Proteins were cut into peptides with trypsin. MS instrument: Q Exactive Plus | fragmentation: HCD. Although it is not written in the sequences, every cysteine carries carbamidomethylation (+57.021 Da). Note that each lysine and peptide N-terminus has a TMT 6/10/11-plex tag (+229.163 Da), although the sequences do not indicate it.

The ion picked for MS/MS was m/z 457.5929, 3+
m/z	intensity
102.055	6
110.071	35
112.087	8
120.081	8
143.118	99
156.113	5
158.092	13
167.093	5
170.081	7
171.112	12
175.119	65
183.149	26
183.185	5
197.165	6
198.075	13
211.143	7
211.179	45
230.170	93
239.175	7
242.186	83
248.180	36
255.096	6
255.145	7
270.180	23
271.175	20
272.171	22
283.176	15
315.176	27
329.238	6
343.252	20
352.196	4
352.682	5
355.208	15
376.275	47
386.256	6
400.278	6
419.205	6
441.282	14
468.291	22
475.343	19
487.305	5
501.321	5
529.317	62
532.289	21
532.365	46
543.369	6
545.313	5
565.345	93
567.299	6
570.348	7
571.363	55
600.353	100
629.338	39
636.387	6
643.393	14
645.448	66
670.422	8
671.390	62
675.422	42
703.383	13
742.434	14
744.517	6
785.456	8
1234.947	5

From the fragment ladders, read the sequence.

Precursor neutral mass is 1369.757 Da (m/z 457.5929, charge state 3+).

y series read C-terminus first; origin at water plus a proton (19.018):
y1 175.119: +156.101 = R
y2 272.171: +97.052 = P
y3 419.205: +147.034 = M(+15.99)
y4 532.289: +113.084 = L/I
y5 629.338: +97.049 = P
From the last y ion to the whole peptide (MH+): 741.43 = a gap that this step does not resolve

From the N-terminus, the b series, with one proton (1.007) as its origin:
b1 343.252: +342.245 = L/I with the terminal +229.16
b2 400.278: +57.026 = G
b3 529.317: +129.039 = E
b4 600.353: +71.036 = A
b5 671.390: +71.037 = A
b6 742.434: +71.044 = A

Peptide match LGEAAAPLM(+15.99)PR; calc. mass 1369.759 Da. The steps do not tell L from I, so the letters chosen there are not shown by the ladders.

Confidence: 99%
Peak identities: 102.055 [immonium E], 112.087 [immonium R-NH3], 158.092 [y_1-NH3], 175.119 [y_1], 230.170 [tag ion], 255.145 [y_2-NH3], 272.171 [y_2], 283.176 [y_5-CH4SO++], 315.176 [y_5++], 343.252 [b_1], 355.208 [y_3-CH4SO], 400.278 [b_2], 419.205 [y_3], 468.291 [y_4-CH4SO], 501.321 [a_3], 529.317 [b_3], 532.289 [y_4], 565.345 [y_5-CH4SO], 600.353 [b_4], 629.338 [y_5], 643.393 [a_5], 671.390 [b_5], 742.434 [b_6]